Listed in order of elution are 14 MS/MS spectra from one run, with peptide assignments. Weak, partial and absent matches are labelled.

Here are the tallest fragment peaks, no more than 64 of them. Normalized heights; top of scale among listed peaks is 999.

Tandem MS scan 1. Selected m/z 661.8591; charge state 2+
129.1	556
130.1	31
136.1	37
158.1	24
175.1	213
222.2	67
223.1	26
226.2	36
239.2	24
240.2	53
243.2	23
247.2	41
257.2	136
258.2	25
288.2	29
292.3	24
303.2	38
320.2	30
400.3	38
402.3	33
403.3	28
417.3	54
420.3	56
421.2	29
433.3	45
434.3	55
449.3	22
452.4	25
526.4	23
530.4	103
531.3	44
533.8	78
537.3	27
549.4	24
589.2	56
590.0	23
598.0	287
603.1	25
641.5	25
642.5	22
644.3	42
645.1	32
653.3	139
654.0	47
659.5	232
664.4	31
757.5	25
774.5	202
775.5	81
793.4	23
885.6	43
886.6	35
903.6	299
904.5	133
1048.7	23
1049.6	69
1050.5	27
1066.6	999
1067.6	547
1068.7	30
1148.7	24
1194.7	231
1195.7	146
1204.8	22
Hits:
1. KYEKEVEELR: tentative
2. KYKEEVEELR: doubtful
Peak annotations under the best match: 136.1 = imm Y | 158.1 = y1-NH3+ | 175.1 = y1+ | 288.2 = y2+ | 292.3 = b2+ | 400.3 = y3-NH3+ | 417.3 = y3+ | 549.4 = b4+ | 598.0 = y9++ | 757.5 = y6-NH3+ | 774.5 = y6+ | 775.5 = y6+ 13C | 885.6 = y7-NH3+ | 1148.7 = b9+ | 1194.7 = y9+ | 1195.7 = y9+ 13C

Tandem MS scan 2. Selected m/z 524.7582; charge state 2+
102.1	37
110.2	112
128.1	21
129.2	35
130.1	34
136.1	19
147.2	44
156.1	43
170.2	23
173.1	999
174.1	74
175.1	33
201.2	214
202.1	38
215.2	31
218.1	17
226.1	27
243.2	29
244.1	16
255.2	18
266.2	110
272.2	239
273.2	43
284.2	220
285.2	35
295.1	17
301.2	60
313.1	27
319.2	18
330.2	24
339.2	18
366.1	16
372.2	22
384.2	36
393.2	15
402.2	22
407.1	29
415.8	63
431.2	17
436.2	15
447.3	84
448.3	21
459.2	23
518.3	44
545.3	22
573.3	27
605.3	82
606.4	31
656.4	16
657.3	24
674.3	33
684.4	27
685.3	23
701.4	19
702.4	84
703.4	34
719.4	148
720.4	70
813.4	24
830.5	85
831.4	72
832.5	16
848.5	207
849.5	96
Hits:
1. SLENSAYHK: confident
Precursor mass error: +3.2 ppm | Protein: Uncharacterized protein (Tb08.5H5.480, Q57UJ2)
Peak annotations: 110.2 = imm H | 129.2 = y1-H2O+ | 136.1 = imm Y | 147.2 = y1+ | 173.1 = a2+ | 201.2 = b2+ | 266.2 = y2-H2O+ | 284.2 = y2+ | 330.2 = b3+ | 447.3 = y3+ | 448.3 = y3+ 13C | 518.3 = y4+ | 605.3 = y5+ | 606.4 = y5+ 13C | 702.4 = y6-NH3+ | 703.4 = y6-NH3+ 13C | 719.4 = y6+ | 720.4 = y6+ 13C | 830.5 = y7-H2O+ | 848.5 = y7+ | 849.5 = y7+ 13C

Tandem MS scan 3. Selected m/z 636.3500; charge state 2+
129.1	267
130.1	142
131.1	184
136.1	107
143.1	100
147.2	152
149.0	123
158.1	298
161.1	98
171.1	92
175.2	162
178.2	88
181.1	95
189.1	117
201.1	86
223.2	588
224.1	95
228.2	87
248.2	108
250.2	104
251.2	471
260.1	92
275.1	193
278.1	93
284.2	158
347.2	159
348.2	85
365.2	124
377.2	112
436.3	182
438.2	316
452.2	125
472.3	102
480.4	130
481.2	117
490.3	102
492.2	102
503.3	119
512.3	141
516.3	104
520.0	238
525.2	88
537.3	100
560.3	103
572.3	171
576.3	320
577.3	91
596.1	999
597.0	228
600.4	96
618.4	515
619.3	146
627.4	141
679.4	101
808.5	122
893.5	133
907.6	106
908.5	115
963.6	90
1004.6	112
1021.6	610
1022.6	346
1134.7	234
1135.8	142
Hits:
1. HLNVEYVNRK: confident
Precursor mass error: +5.7 ppm | Protein: Pentacotripeptide-repeat region of PRORP domain-containing protein (Tb03.5L5.360, Q580V1)
Peak annotations: 129.1 = y1-H2O+ | 136.1 = imm Y | 147.2 = y1+ | 223.2 = a2+ | 251.2 = b2+ | 347.2 = b3-H2O+ | 365.2 = b3+ | 436.3 = a4+ | 516.3 = y4+ | 576.3 = b5-NH3+ | 577.3 = b5-NH3+ 13C | 627.4 = parent-H2O++ | 679.4 = y5+ | 808.5 = y6+ | 907.6 = y7+ | 1004.6 = y8-NH3+ | 1021.6 = y8+ | 1022.6 = y8+ 13C | 1134.7 = y9+ | 1135.8 = y9+ 13C

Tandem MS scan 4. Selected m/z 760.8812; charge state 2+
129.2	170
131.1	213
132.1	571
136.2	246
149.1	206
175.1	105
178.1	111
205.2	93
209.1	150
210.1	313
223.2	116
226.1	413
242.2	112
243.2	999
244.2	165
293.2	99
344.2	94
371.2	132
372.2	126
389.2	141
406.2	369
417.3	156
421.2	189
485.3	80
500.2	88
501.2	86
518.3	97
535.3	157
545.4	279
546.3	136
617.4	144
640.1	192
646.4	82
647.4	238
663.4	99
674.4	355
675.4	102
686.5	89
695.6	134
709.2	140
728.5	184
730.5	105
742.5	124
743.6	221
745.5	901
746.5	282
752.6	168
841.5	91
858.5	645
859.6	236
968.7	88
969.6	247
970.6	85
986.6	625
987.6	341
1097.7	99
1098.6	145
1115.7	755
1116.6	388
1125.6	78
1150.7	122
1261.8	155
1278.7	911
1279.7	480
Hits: unassigned

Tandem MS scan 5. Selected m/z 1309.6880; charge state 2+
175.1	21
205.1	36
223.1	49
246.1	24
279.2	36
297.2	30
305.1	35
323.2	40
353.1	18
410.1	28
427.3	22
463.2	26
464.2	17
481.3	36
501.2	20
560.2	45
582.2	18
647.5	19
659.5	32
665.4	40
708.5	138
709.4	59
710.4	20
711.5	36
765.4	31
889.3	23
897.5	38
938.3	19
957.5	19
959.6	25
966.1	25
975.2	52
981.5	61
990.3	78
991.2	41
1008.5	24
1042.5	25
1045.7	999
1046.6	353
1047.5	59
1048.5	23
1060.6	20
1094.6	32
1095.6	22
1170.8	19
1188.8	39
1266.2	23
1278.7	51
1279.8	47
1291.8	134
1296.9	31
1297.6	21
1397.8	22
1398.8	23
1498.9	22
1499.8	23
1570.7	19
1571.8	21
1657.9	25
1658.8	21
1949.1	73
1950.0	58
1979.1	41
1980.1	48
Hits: not identified

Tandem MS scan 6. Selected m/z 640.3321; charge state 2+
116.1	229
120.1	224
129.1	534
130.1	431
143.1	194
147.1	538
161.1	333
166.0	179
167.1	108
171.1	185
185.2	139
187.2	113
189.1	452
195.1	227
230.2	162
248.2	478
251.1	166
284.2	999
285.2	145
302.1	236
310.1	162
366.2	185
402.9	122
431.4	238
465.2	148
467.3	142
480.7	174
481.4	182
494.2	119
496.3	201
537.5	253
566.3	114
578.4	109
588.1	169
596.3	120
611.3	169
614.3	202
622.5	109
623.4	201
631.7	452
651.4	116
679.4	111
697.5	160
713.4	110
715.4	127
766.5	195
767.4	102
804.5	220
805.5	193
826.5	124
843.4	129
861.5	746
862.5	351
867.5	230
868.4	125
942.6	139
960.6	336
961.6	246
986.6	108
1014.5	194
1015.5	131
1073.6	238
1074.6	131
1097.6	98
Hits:
1. QLRESVTC[+57.0215]TGK via the M+1 peak: tentative
2. M[+15.9949]LLGALAYM[+15.9949]HK: doubtful
Peak annotations under the best match: 129.1 = y1-H2O+ | 147.1 = y1+ | 187.2 = y2-NH3+ | 465.2 = y4+ | 566.3 = y5+ | 596.3 = b5-H2O+ | 614.3 = b5+ | 631.7 = parent-NH3++ | 713.4 = b6+

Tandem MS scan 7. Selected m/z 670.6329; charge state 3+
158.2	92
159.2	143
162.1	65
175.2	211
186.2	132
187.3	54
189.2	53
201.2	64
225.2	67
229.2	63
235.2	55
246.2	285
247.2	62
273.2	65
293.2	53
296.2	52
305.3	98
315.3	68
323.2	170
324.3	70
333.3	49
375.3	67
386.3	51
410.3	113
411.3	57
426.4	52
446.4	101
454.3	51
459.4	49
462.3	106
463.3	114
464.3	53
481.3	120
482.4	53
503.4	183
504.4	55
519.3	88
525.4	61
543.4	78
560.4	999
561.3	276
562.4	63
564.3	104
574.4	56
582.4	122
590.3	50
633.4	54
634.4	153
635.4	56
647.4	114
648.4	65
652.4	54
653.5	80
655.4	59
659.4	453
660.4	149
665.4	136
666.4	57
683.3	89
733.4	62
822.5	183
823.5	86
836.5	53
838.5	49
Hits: none found

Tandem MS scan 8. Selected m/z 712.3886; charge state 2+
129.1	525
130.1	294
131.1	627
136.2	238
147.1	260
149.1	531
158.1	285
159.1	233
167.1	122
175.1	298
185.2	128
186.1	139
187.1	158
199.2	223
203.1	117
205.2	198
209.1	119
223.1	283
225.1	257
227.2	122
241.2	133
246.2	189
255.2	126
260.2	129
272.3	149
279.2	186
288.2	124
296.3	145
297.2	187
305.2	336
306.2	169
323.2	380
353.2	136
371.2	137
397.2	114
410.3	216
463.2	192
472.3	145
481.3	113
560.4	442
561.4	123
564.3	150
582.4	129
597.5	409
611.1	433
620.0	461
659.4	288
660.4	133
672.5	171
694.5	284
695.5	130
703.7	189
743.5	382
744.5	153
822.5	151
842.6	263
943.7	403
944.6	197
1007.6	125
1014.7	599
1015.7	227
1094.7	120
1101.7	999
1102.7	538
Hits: unknown

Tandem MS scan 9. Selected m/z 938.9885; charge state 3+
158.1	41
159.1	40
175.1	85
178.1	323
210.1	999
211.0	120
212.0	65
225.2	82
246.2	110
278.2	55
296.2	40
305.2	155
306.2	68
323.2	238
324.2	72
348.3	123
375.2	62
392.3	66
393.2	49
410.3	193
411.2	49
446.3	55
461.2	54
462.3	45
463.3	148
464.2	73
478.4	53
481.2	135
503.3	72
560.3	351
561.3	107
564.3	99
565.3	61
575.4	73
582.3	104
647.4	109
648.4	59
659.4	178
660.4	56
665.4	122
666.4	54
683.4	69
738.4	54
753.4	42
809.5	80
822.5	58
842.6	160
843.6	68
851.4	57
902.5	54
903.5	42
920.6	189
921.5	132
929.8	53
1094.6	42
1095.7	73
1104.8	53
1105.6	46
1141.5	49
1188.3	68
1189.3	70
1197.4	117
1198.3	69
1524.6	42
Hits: not identified

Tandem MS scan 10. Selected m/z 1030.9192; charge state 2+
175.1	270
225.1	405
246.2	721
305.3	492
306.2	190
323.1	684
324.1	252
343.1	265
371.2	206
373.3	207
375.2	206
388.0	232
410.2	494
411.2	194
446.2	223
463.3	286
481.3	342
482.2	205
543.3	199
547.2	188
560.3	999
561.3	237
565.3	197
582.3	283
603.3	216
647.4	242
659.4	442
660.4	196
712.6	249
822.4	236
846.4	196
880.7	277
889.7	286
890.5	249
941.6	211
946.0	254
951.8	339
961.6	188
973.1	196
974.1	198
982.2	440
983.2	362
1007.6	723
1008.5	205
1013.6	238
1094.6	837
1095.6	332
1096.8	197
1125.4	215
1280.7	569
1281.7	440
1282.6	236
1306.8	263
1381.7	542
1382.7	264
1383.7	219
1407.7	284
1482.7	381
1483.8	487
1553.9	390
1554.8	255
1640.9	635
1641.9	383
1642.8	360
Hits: unidentified

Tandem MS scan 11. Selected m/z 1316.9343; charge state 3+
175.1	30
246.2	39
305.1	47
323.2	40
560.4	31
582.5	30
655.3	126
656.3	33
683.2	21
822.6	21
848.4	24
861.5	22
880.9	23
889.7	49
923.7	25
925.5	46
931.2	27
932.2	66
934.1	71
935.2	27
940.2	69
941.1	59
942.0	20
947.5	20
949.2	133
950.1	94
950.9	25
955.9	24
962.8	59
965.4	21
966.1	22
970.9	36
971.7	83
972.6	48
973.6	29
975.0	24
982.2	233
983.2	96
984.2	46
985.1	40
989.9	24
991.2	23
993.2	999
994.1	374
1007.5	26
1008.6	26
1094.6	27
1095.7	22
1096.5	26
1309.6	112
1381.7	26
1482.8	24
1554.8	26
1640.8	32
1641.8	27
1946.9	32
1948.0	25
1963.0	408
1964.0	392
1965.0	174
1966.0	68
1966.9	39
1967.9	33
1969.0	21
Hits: none found

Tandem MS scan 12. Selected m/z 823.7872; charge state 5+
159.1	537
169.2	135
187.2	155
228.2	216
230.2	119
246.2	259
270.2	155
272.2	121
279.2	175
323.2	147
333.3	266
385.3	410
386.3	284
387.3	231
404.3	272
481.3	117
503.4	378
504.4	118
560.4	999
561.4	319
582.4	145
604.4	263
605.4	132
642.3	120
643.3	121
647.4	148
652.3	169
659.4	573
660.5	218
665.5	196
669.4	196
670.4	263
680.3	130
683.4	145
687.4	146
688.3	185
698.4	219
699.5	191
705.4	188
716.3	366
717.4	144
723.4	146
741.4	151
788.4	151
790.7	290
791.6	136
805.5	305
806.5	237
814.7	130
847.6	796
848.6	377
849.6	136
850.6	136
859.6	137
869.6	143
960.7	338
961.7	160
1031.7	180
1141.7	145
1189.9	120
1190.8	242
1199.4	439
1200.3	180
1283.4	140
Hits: not identified

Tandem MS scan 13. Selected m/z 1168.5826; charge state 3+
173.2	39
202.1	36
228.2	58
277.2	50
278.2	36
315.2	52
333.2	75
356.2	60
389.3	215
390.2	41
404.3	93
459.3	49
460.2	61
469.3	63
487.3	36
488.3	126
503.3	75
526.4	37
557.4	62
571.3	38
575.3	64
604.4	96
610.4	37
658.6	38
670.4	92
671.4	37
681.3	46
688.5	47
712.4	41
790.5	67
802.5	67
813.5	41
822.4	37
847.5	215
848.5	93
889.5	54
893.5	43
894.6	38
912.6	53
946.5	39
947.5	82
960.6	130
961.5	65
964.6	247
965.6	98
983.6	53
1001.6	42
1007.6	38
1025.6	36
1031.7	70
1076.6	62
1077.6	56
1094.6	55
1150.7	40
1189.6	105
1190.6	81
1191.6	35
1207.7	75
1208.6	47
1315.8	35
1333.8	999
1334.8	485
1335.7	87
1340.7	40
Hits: no confident match

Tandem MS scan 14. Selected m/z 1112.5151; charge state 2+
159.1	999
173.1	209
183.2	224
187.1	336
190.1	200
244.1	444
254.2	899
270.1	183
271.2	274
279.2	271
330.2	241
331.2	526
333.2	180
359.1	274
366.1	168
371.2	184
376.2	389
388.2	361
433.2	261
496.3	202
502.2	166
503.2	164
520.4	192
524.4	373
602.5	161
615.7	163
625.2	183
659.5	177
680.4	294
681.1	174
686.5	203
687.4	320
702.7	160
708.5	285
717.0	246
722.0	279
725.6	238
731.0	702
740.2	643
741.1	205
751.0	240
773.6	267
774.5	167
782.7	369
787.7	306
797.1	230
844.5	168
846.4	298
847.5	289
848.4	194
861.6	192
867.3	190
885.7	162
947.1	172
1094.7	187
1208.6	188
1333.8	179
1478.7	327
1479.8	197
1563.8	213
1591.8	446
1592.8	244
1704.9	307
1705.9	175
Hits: unknown

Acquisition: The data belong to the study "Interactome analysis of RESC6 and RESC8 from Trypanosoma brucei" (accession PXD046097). Source species: Trypanosoma brucei. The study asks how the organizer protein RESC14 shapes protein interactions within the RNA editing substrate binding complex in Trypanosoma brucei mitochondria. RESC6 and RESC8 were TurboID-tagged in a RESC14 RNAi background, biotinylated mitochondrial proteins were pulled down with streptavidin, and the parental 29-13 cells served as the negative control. The sample: strain: procyclic form 29-13; material: mitochondrial extract; extract: streptavidin pulldown of biotinylated proteins; genotype: RESC8-TurboID, RESC14 RNAi. Digestion was done with trypsin. Acquisition details: instrument Orbitrap Fusion Lumos, fragmentation HCD. Fragments were measured at unit resolution, so match them within 0.5 m/z.